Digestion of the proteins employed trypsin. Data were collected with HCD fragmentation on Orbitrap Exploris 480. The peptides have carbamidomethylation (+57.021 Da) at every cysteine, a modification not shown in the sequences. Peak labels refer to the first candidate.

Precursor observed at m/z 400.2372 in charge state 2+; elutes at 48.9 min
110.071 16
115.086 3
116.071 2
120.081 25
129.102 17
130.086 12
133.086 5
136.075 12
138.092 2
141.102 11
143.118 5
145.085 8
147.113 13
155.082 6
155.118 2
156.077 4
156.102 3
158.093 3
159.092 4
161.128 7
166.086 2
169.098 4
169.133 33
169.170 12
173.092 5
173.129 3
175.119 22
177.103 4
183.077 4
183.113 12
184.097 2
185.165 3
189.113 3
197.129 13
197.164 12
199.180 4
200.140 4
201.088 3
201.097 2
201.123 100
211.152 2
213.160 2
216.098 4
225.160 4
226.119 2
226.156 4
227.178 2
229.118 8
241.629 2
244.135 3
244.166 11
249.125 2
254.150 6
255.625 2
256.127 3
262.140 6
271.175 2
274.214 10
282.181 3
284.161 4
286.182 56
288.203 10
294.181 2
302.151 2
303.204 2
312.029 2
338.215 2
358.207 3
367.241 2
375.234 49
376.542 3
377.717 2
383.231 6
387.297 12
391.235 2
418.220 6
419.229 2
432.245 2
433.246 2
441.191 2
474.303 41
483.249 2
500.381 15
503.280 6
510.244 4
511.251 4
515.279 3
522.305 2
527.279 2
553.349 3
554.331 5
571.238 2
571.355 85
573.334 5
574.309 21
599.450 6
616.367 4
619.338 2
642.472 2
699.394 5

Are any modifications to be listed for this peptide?
Modifications to report: none.

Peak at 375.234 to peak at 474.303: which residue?
Difference 99.069, in line with valine (V) (residue mass 99.068).

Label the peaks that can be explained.
ion	m/z
y1	175.119
y2	288.203
y3	375.234
y4	474.303
y5	571.355
y5^2	286.182
b2	229.118
y1-17	158.093
y2-17	271.175
y3-17	358.207
y5-18	553.349
y5-17	554.331
a2	201.123
precursor-18^2	391.235
internal PV-28	169.133
internal PV	197.129
internal PVS	284.161

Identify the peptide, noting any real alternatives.
DLPVSLR, good, 95%
Probably mixed in: APGFAHLAGLDK/3 at m/z 399.55, with y1 147.113, b2 169.098, b3 226.119, y2 262.140, y4 432.245, y5 503.280, y6 616.367